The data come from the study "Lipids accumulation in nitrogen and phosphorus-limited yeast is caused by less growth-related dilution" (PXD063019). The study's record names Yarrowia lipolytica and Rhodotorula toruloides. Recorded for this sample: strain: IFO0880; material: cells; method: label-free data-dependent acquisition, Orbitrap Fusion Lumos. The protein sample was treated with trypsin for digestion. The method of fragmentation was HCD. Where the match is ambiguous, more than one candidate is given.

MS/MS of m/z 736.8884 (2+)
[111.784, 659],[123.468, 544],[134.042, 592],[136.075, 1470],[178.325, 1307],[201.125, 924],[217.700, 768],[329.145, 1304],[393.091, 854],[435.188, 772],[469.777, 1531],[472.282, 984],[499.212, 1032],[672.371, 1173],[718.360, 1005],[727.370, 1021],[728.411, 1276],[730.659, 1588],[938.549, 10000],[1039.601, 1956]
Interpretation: ASSTSTPLANASPLR
Match probability: 90%
Modifications: none
Formula: C61H105N19O23
Mass error: -0.6 ppm
Backbone bonds with an ion: 4 of 14
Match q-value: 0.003
Annotation:
mz,ion
329.145,b4-H2O
469.777,y9 2+
472.282,y4
727.370,b8-H2O
728.411,y7
938.549,y9
1039.601,y10